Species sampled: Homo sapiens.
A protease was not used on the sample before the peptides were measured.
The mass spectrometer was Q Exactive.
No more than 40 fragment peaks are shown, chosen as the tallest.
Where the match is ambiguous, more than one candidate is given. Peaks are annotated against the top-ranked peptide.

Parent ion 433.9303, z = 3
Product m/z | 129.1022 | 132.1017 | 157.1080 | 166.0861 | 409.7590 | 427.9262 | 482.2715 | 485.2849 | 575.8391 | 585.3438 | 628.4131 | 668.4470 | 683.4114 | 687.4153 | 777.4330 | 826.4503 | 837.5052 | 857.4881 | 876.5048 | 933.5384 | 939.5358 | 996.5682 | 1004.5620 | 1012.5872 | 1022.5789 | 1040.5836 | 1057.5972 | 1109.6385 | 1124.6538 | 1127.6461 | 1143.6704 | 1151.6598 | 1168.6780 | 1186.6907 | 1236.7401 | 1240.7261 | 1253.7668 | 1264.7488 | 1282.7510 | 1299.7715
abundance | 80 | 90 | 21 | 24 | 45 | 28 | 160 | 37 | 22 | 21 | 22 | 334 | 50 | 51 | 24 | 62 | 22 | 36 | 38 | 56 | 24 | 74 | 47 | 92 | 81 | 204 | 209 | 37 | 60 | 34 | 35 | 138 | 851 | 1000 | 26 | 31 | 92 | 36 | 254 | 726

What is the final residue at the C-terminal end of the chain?
It is leucine or isoleucine (L/I).

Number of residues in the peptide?
11 residues in total.

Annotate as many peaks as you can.
132.1017 y1, 409.7590 y7^2+, 427.9262 precursor-18^3+, 482.2715 b4, 575.8391 b10-18^2+, 826.4503 b7, 933.5384 y8, 939.5358 b8, 1012.5872 a9, 1022.5789 b9-18, 1040.5836 b9, 1143.6704 y10, 1151.6598 b10-17, 1168.6780 b10, 1299.7715 precursor

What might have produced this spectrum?
RPIDTSRLTKI
Confidence in the match: 0.99

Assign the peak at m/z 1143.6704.
The annotation at m/z 1143.6704 is y10, which stands for the last 10 residues (PIDTSRLTKI), charge 1+.